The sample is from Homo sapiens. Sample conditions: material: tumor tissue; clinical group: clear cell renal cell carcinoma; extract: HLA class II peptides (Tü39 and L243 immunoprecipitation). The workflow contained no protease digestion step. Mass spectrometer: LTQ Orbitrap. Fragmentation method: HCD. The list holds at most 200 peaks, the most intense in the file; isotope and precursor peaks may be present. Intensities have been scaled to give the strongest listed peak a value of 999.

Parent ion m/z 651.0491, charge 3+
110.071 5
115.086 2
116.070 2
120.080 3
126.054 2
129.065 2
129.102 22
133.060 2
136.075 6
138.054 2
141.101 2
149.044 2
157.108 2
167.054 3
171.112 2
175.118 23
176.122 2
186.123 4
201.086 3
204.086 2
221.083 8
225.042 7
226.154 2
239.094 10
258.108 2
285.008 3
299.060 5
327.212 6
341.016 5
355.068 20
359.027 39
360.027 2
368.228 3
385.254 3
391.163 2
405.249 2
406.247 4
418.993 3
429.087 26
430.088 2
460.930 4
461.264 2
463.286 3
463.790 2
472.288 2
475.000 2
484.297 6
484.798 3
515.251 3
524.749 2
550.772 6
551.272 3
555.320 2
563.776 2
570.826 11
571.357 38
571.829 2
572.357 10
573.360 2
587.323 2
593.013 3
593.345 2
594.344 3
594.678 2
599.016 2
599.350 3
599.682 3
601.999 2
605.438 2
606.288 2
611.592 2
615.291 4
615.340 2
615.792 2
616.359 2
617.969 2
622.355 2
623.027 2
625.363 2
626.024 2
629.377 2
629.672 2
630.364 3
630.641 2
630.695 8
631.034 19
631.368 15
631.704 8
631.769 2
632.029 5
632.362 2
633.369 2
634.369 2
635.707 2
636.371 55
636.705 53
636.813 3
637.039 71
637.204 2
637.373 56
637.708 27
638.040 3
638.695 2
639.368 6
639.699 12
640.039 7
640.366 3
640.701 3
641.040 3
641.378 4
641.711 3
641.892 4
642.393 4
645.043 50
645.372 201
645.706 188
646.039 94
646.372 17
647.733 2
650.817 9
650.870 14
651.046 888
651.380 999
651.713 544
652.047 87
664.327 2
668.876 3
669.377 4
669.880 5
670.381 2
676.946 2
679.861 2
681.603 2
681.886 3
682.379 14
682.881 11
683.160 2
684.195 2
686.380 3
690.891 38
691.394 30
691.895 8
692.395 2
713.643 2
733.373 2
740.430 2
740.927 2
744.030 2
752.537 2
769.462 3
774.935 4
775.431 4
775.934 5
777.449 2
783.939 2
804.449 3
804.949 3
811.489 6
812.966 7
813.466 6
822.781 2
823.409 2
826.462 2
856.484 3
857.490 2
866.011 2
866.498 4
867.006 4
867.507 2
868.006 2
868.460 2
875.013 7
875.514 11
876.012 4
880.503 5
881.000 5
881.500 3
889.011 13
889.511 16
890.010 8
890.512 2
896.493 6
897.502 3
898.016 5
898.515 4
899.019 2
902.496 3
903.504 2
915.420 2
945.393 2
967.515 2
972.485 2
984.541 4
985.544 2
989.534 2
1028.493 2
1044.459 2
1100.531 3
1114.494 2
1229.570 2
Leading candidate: IGRAGTVRRQAVDVSPLR
Confidence: almost certain
Lower-ranked matches: none in contention
Modifications: none | Mass error: +1.0 ppm | Matched intensity: 81% | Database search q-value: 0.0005 | Taxon: Homo sapiens | Order not fixed by the main ion series: I1-G2, G5-R8, A11-V12, P16-L17
Assignments: 175.118 y1, 385.254 y3, 472.288 y4, 571.357 y5, 686.380 y6, 856.484 y8, 984.541 y9, 570.826 y10^2, 777.449 y14^2, 812.966 y15^2, 594.344 y16^3, 171.112 b2, 327.212 b3, 811.489 b8, 406.247 b8^2, 484.297 b9^2, 690.891 b13^2, 740.430 b14^2, 783.939 b15^2, 889.011 b17^2, 157.108 y1-18, 368.228 y3-17, 967.515 y9-17, 804.449 y15-17^2, 681.886 b13-18^2, 682.379 b13-17^2, 774.935 b15-18^2, 880.503 b17-17^2, 645.043 precursor-18^3, 645.372 precursor-17^3, 651.046 precursor^3, 129.065 internal-AG, 176.122 y1 13C, 484.798 b9^2 13C, 572.357 y5 13C, 573.360 y5 13C2, 594.678 y16^3 13C, 645.706 precursor-17^3 13C, 646.039 precursor-17^3 13C2, 646.372 precursor-17^3 13C3, 651.380 precursor^3 13C, 651.713 precursor^3 13C2, 652.047 precursor^3 13C3, 682.881 b13-17^2 13C, 691.394 b13^2 13C, 691.895 b13^2 13C2, 692.395 b13^2 13C3, 740.927 b14^2 13C, 775.431 b15-18^2 13C, 775.934 b15-18^2 13C2, 804.949 y15-17^2 13C, 813.466 y15^2 13C, 857.490 y8 13C, 881.000 b17-17^2 13C, 881.500 b17-17^2 13C2, 889.511 b17^2 13C, 890.010 b17^2 13C2, 890.512 b17^2 13C3, 985.544 y9 13C